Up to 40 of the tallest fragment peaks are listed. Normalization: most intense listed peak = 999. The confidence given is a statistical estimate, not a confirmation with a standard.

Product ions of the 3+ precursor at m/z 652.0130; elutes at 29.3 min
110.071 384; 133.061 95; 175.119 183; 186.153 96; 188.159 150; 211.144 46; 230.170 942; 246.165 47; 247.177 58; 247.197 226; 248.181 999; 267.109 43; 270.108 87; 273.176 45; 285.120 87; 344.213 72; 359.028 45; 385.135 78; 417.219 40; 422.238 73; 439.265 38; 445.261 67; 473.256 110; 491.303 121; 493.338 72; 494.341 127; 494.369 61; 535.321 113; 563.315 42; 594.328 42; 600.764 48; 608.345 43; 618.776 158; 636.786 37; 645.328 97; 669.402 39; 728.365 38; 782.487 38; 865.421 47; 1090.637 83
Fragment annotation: 110.07 immonium H | 175.12 y1 | 230.17 intact tag | 344.21 b1 | 439.27 y4-NH3 | 445.26 a2 | 473.26 b2 | 594.33 b9-H3PO4++ | 669.40 y6 | 782.49 y7 | 1090.64 y11-H3PO4
Suggested sequence: [TMT6plex]-NEHRPAS[Phospho]ALVNPLAR - 0.90
Modifications: a TMT 6/10/11-plex tag on the N-terminus and phosphorylation on S7
Precursor error: +1.2 ppm
Bonds covered: 5 of 14
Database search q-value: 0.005
Species: Homo sapiens
Observed mass: 1953.017 Da
Residues the ladder does not order: H3-A8, V10-A14

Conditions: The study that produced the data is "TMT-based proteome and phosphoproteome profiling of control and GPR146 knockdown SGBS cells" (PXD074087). In terms of species, the sample is from Homo sapiens. The sample: strain: SGBS; material: preadipocyte cells; extract: TiO2-enriched phosphopeptides; multiplexed conditions: control and GPR146 knockdown, 3 replicates each. The digest was prepared with trypsin. The mass spectrometer used was Orbitrap Fusion Lumos, with HCD as the fragmentation method.